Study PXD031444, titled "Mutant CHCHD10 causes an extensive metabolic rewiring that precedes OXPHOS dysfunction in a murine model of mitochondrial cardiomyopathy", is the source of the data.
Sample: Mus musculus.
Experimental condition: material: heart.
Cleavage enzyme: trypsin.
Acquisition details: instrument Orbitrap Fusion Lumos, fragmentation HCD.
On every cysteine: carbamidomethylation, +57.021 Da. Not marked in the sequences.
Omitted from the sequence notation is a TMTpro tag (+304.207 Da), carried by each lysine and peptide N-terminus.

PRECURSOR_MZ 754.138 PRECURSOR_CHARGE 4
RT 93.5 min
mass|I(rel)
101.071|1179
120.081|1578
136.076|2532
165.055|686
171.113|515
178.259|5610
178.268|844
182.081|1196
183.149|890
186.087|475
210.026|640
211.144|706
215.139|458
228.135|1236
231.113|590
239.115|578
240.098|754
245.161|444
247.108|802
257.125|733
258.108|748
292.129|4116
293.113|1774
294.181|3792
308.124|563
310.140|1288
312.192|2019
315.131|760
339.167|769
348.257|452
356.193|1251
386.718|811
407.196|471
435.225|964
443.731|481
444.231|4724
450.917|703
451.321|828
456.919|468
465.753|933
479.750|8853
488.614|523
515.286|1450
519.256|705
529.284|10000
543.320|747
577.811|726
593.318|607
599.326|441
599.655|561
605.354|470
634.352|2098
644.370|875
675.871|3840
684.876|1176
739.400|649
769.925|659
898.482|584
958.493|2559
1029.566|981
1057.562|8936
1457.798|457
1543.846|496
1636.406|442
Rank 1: THTQDAVPLTLGQEFSGYVQQVQY, 99%
Calculated monoisotopic mass: 3012.5154 Da
Share of listed intensity explained: 79%
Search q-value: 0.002
From protein: Fumarate hydratase, mitochondrial (Fh, P97807)
Location: 231-254
Protein's organism: Mus musculus
Residues whose order the peaks leave open: T1-H2, L11-G12, Q13-E14, F15-V22
Identified fragments: immonium Q = 101.071; immonium F = 120.081; immonium Y = 136.076; internal AV = 171.113; y1 = 182.081; internal PL-28 = 183.149; internal GQ = 186.087; internal PL = 211.144; internal LT = 215.139; internal VQ = 228.135; internal HT = 239.115; internal QE-18 = 240.098; internal QQ = 257.125; internal QE = 258.108; y2-18 = 292.129; y2-17 = 293.113; internal PLT-18 = 294.181; internal SGY = 308.124; y2 = 310.140; internal PLT = 312.192; internal QDA = 315.131; internal VQQ = 356.193; b4^2+ = 386.718; internal SGYV = 407.196; b5-18^2+ = 435.225; b5^2+ = 444.231; b6^2+ = 479.750; y4-18 = 519.256; b7^2+ = 529.284; b2 = 543.320; b8^2+ = 577.811; b9^2+ = 634.352; b3 = 644.370; b10-18^2+ = 675.871; b10^2+ = 684.876; b12^2+ = 769.925; b14^2+ = 898.482; b6 = 958.493; a7 = 1029.566; b7 = 1057.562